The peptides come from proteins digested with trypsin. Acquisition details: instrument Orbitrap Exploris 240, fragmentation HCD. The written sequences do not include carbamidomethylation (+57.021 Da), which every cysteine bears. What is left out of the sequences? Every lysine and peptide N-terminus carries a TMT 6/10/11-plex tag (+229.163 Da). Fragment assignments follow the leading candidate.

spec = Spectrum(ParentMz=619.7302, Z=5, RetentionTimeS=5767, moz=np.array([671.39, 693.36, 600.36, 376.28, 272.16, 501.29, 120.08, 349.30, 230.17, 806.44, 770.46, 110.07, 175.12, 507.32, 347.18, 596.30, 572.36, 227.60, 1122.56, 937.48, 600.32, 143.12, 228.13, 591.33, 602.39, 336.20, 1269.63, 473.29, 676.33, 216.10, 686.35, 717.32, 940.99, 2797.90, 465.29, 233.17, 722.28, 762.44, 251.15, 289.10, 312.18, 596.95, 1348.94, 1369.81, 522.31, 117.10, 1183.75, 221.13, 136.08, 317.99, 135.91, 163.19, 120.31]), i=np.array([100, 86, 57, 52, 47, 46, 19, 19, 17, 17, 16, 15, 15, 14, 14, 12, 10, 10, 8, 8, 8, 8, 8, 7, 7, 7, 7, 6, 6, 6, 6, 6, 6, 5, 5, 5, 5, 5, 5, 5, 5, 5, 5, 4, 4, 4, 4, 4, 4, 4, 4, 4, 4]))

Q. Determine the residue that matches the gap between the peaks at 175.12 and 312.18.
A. Difference 137.06, in line with histidine (H) (residue mass 137.06).

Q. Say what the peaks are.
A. {"y1 +R": 175.12, "y2 +H": 312.18, "y4 +FH": 596.30, "y5 +P": 693.36, "y5++": 347.18, "y6 +L": 806.44, "y7 +M": 937.48, "y9 +NA": 1122.56, "y10 +F": 1269.63, "y15++": 940.99, "b3 +AAE": 501.29, "b4 +V": 600.36, "b5 +A": 671.39, "b6 +V": 770.46, "y5-NH3": 676.33, "a3": 473.29, "a4": 572.36, "internal-QS": 216.10, "internal-VQ": 228.13, "internal-HL": 251.15, "internal-ITHL": 465.29, "immonium H": 110.07, "immonium F": 120.08, "cleaved tag": 230.17}

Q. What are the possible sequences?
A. AAEVAVQSGATFITHLFNAMLPFHHR
Conf.: 99%
Also possible: -

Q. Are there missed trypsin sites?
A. None were missed.

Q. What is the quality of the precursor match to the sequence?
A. Calculation gives m/z 619.7308, hence an error of -0.9 ppm.

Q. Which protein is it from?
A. N-acetylglucosamine-6-phosphate deacetylase (Amdhd2, Q8JZV7), residues 218 to 243.